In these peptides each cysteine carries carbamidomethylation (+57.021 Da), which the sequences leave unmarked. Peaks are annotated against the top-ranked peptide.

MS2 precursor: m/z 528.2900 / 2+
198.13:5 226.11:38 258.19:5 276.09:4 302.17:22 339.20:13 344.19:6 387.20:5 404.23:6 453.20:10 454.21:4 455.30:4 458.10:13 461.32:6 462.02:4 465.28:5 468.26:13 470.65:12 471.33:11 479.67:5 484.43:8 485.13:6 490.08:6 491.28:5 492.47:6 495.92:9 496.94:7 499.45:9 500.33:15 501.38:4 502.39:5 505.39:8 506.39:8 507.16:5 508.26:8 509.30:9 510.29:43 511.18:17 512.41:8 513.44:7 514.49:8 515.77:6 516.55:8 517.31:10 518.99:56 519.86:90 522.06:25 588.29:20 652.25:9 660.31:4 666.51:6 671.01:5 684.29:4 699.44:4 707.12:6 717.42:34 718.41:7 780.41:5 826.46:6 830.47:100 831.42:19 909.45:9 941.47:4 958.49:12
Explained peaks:
mz,ion
276.09,y2
404.23,y3
517.31,y4
588.29,y5
717.42,y6
830.47,y7
958.49,y8
226.11,b2
339.20,b3
468.26,b4
652.25,b6
780.41,b7
909.45,b8
258.19,y2-H2O
387.20,y3-NH3
500.33,y4-NH3
699.44,y6-H2O
941.47,y8-NH3
198.13,a2
518.99,precursor-H2O^2+
501.38,y4-NH3 M+1
718.41,y6 M+1
831.42,y7 M+1
First choice: PQLEALQEK (very high, 99%)
Mods: none | Chemical formula: C46H78N12O16 | Monoisotopic mass: 1054.5659 Da | Precursor error: -0.4 ppm | Share of listed intensity explained: 47% | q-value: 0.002 | Neutral mass: 1054.565 Da | Residues the ladder does not order: none

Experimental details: Conditions of this sample: run type: standard; material: synthetic tryptic peptide pool. Run on Orbitrap Fusion ETD, fragmented with CID. The fragment scans are low resolution (about ±0.5 m/z). The sample consists of synthetic peptides.